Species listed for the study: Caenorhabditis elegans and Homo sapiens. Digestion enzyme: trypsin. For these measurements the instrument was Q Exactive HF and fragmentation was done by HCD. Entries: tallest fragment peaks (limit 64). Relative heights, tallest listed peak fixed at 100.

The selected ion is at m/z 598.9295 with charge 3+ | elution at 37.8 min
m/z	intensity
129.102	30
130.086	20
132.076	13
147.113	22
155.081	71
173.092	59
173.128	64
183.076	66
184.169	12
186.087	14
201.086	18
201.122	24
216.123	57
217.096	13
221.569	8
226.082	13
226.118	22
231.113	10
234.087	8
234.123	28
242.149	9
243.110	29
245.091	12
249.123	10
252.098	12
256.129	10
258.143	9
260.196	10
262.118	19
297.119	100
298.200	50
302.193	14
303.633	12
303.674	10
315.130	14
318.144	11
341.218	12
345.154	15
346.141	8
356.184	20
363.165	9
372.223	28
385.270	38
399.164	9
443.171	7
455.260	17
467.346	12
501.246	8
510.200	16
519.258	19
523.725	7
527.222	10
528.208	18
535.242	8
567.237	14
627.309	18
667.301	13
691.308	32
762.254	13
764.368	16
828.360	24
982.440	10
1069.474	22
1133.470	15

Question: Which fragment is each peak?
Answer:
m/z 147.11: y1+
m/z 372.22: y3+
m/z 519.26: y4+
m/z 691.31: y6+
m/z 828.36: y7+
m/z 523.73: y9++
m/z 1133.47: y10+
m/z 567.24: y10++
m/z 667.30: y12++
m/z 201.09: b2+
m/z 315.13: b3+
m/z 129.10: y1-H2O+
m/z 130.09: y1-NH3+
m/z 258.14: y2-NH3+
m/z 455.26: y4-CH4SO+
m/z 501.25: y4-H2O+
m/z 627.31: y6-CH4SO+
m/z 764.37: y7-CH4SO+
m/z 982.44: y9-CH4SO+
m/z 1069.47: y10-CH4SO+
m/z 535.24: y10-CH4SO++
m/z 183.08: b2-H2O+
m/z 297.12: b3-H2O+
m/z 173.09: a2+
m/z 345.15: int. NFT-H2O
m/z 363.17: int. NFT
m/z 443.17: int. SSMH

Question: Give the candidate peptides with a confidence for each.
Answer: EANFTVSSMHGDM[+15.9949]PQK 99%

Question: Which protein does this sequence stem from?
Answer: Eukaryotic initiation factor 4A-III (EIF4A3, P38919, Homo sapiens), residues 299 to 314.

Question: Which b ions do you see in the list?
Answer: b2 and b3.